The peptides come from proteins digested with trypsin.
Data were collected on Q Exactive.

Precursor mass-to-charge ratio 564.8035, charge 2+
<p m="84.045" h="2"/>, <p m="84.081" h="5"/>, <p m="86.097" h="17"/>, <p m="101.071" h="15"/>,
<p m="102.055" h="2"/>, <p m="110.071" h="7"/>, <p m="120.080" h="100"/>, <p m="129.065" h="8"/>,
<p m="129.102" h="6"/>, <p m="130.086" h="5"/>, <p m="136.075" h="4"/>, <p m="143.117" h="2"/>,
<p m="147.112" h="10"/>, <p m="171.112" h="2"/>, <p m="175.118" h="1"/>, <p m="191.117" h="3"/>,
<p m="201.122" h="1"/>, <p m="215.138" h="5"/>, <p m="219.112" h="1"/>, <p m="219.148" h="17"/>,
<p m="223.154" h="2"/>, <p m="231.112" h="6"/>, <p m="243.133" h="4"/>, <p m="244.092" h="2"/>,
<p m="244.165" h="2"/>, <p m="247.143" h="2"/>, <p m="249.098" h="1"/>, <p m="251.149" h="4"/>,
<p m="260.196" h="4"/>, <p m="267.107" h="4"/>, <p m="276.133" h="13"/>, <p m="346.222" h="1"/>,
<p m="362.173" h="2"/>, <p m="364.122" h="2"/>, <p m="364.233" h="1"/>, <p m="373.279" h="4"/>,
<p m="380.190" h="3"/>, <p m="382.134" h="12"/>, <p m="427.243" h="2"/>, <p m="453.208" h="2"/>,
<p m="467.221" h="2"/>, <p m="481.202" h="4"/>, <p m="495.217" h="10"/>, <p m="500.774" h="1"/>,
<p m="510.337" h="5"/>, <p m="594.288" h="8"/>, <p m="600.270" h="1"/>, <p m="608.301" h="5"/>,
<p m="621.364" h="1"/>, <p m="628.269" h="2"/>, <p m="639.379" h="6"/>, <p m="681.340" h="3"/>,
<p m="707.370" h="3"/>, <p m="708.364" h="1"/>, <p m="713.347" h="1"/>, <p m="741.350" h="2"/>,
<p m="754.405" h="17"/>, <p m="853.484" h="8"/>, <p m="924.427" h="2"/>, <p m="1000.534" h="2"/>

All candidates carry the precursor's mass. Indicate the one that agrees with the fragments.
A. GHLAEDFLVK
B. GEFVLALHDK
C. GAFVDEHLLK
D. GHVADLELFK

Option C: GAFVDEHLLK.

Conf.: confident
Identified fragments:
immonium E-H2O	84.045
immonium K-NH3	84.081
immonium L/I	86.097
a(2)	101.071
immonium E	102.055
immonium H	110.071
immonium F	120.080
b(2)	129.065
y(1)-H2O	129.102
y(1)-NH3	130.086
y(1)	147.112
int. AF-CO	191.117
int. AF	219.112
int. FV-CO	219.148
int. HL-CO	223.154
int. FV	247.143
int. EH-H2O	249.098
int. HL	251.149
y(2)	260.196
int. EH	267.107
b(3)	276.133
int. DEH-H2O	364.122
int. HLL	364.233
y(3)	373.279
int. EHL	380.190
int. DEH	382.134
y(7)++	427.243
int. VDEH	481.202
int. DEHL	495.217
y(8)++	500.774
y(4)	510.337
y(5)-H2O	621.364
y(5)	639.379
y(6)	754.405
y(8)	1000.534